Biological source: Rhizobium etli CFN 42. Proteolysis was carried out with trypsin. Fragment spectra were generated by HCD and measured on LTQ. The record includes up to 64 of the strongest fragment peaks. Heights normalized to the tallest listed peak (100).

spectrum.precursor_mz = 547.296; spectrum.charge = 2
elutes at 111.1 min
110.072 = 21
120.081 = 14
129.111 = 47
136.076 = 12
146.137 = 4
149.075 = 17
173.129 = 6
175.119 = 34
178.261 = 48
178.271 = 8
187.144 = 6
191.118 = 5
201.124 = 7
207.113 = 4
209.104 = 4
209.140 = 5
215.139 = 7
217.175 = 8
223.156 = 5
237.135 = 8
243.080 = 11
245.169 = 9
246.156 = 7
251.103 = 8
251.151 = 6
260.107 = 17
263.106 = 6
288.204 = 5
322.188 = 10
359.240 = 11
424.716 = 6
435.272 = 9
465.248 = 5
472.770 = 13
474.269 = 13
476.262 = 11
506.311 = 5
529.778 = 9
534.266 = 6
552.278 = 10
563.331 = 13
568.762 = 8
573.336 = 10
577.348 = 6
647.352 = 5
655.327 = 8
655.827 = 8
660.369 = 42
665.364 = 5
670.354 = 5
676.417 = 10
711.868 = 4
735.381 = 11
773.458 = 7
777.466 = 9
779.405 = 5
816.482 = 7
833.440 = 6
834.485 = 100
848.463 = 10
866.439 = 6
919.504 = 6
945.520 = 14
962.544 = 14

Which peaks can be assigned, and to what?
120.081  immonium F
175.119  y1
243.080  b2-NH3
260.107  b2
322.188  y2
435.272  y3
472.770  y8-H2O++
563.331  y4
676.417  y5
777.466  y6
816.482  y7-H2O
834.485  y7
945.520  y8-NH3
962.544  y8

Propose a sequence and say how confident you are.
MQGTLQLFR
Confidence in the match: 0.99
Looks chimeric with: HVVESLNSLSVDIAR (3+, m/z 546.97): b2 237.135, y2 246.156, y3 359.240, b4 465.248, y4 474.269, b5 552.278, y5 573.336, y6 660.369, b6 665.364, y7 773.458, b7 779.405, b8 866.439